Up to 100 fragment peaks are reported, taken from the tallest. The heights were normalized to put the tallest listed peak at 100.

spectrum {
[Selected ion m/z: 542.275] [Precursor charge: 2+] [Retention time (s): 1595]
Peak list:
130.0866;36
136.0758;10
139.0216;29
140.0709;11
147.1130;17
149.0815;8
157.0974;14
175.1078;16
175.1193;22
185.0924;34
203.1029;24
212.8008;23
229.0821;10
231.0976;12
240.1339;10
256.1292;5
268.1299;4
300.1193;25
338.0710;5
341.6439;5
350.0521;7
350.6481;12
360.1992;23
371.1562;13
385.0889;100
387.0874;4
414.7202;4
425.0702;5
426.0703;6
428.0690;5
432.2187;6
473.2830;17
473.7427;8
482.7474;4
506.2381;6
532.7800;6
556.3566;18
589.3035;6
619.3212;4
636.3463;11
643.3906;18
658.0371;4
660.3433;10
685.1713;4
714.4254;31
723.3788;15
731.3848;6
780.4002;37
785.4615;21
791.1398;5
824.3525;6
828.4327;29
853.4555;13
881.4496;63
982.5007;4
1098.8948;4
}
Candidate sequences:
1. TTTGSYIANR, 0.99
Chemical formula: C45H74N14O17
Backbone bonds with an ion: 8 of 9
Source protein: Proteasome subunit beta type-6 (Psmb6, Q60692)
Organism: Mus musculus
Residues the ladder does not order: A8-N9
Peak annotations: immonium Y (136.0758), a2 (175.1078), y1 (175.1193), b2-H2O (185.0924), b2 (203.1029), y3 (360.1992), y8-H2O^2 (432.2187), y4 (473.2830), y9-H2O^2 (482.7474), y5-NH3 (619.3212), y5 (636.3463), y6 (723.3788), y7 (780.4002), y8 (881.4496), y9 (982.5007)

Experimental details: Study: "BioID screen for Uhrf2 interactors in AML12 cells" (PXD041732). organism=Mus musculus. The study asks which proteins interact with the ubiquitin ligase Uhrf2 in hepatocytes, since Uhrf2 regulates liver regeneration. AML12 cells with doxycycline-inducible Uhrf2-BioID were biotin-labelled, some also treated with the proteasome inhibitor MG-132, and biotinylated proteins were pulled down with streptavidin for mass spectrometry. Sample conditions: strain: AML12; material: hepatocyte cell line cells; genotype: doxycycline-inducible Uhrf2-BioID; treatment: doxycycline + MG-132; dose: doxycycline 10 ug/ml, MG-132 5 uM; medium: DMEM, 10% FBS, 1% penicillin/streptomycin, 50 uM biotin; extract: streptavidin pull-down of biotinylated proteins. Peptides were produced with trypsin as the protease. Note that the instrument was Q Exactive HF.